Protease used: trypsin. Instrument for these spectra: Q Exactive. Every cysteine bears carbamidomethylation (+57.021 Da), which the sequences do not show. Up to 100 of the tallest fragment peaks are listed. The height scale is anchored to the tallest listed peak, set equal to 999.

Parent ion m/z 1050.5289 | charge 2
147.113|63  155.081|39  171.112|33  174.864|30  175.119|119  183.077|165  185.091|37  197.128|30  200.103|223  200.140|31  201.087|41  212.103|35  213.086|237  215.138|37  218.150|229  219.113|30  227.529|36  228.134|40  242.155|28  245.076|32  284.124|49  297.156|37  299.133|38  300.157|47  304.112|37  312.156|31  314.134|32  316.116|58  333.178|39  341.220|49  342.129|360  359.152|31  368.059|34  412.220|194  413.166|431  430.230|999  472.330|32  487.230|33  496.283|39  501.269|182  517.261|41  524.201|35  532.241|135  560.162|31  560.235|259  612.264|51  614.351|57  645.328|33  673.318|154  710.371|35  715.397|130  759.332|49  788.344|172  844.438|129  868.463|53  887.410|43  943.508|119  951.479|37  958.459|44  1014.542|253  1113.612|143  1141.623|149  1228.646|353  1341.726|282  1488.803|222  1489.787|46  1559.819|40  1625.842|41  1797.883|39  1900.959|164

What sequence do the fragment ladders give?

The precursor's neutral mass is 2099.043 Da, given m/z 1050.5289 and charge 2+.

y ladder as read from the C-terminus, with water plus a proton (19.018) as the base:
y1 147.113: +128.095 = K
y2 218.150: +71.037 = A
y3 333.178: +115.028 = tentatively D
y4 430.230: +97.052 = P
y5 501.269: +71.039 = A
y6 614.351: +113.082 = L/I
y7 715.397: +101.046 = T
y8 844.438: +129.041 = E
y9 943.508: +99.070 = V
y10 1014.542: +71.034 = A
y11 1113.612: +99.070 = V
y12 1228.646: +115.034 = D
y13 1341.726: +113.080 = L/I
y14 1488.803: +147.077 = F
y 1900.959: +412.156 = a gap, left open
Remaining mass between the last y ion and MH+: 199.09 = tentatively A + Q, order unknown

b ladder (N-terminus first), start = proton (1.007):
b2 200.103: +199.096 = tentatively A + Q, order unknown
b3 297.156: +97.053 = P
b 612.264: +315.108 = tentatively E + W, order unknown
b 759.332: +147.068 = F

The steps fix [199.096]P[315.108]FLDVAVETLAP[115.028]AK, where a mass stands for residues that they leave open. L is written for L/I.

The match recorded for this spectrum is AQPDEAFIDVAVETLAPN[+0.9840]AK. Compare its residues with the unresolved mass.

199.096 = AQ (calculated 199.096)
315.108 = DEA (calculated 315.107)
115.028 = N[+0.9840] (calculated 115.027)
Its calculated mass is 2099.042 Da, and the precursor gives 2099.043.

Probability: 0.99
Assigned peaks: y1 (147.11), y2 (218.15), y3 (333.18), y4 (430.23), y5 (501.27), y6 (614.35), y7 (715.40), y8 (844.44), y9 (943.51), y10 (1014.54), y11 (1113.61), y12 (1228.65), y13 (1341.73), y14 (1488.80), y15 (1559.82), y18 (1900.96), b2 (200.10), b3 (297.16), b6 (612.26), b7 (759.33), y2-H2O (200.14), y4-H2O (412.22), b2-NH3 (183.08), b5-NH3 (524.20), int. VA (171.11), int. PD-CO (185.09), int. TL-H2O (197.13), int. EA (201.09), int. PD (213.09), int. TL (215.14), int. AF (219.11), int. DE (245.08), int. APN[+0.9840] (284.12), int. AVE (300.16), int. DEA (316.12), int. PDE (342.13), int. PDEA (413.17), int. PDEAF (560.24), int. PDEAFI (673.32)